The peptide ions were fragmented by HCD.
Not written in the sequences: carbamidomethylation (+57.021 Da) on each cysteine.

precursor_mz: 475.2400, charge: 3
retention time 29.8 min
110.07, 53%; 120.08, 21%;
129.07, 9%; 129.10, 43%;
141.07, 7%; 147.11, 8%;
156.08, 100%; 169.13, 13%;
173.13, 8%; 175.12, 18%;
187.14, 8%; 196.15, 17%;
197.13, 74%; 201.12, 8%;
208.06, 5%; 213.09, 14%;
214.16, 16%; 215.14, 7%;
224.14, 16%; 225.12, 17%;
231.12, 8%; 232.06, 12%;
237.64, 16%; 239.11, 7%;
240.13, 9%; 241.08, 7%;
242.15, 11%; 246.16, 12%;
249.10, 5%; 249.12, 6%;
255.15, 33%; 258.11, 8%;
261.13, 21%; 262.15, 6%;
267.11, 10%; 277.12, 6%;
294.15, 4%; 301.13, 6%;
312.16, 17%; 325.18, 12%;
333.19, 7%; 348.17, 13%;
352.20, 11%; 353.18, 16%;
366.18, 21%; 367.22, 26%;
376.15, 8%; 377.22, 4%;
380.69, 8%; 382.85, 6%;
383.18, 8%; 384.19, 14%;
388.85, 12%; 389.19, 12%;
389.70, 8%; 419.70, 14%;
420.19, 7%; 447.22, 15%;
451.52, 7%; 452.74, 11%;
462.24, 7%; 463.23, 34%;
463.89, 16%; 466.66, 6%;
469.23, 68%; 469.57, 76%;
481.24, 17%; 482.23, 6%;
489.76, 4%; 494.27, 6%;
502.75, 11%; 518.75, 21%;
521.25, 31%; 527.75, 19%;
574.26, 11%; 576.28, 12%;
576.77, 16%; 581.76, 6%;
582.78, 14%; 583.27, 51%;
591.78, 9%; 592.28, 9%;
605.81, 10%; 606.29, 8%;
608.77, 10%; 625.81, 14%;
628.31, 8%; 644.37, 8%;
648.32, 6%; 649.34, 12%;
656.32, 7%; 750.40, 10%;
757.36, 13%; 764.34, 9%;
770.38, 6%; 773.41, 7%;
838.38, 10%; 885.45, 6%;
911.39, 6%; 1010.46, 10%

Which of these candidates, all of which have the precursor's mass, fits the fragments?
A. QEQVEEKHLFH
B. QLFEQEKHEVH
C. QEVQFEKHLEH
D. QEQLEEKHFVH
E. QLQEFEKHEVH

Answer: E
b and y ions that find a matching peak: 3 for A, 11 for B, 3 for C, 6 for D and 13 for E.

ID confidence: secure
Ions assigned:
* 156.08 = y1
* 255.15 = y2
* 384.19 = y3
* 521.25 = y4
* 261.13 = y4++
* 649.34 = y5
* 325.18 = y5++
* 389.70 = y6++
* 463.23 = y7++
* 527.75 = y8++
* 591.78 = y9++
* 648.32 = y10++
* 242.15 = b2
* 366.18 = y3-H2O
* 380.69 = y6-H2O++
* 518.75 = y8-H2O++
* 582.78 = y9-H2O++
* 583.27 = y9-NH3++
* 224.14 = b2-H2O
* 225.12 = b2-NH3
* 352.20 = b3-H2O
* 353.18 = b3-NH3
* 481.24 = b4-H2O
* 482.23 = b4-NH3
* 628.31 = b5-H2O
* 757.36 = b6-H2O
* 885.45 = b7-H2O
* 576.28 = b9-H2O++
* 576.77 = b9-NH3++
* 625.81 = b10-H2O++
* 214.16 = a2
* 469.23 = precursor-H2O+++
* 239.11 = HE-CO internal
* 249.10 = HE-H2O internal
* 249.12 = EF-CO internal
* 258.11 = QE internal
* 267.11 = HE internal
* 277.12 = EF internal
* 494.27 = KHEV internal
* 110.07 = imm H
* 120.08 = imm F
* 469.57 = precursor-H2O+++ isotope
* 592.28 = y9++ isotope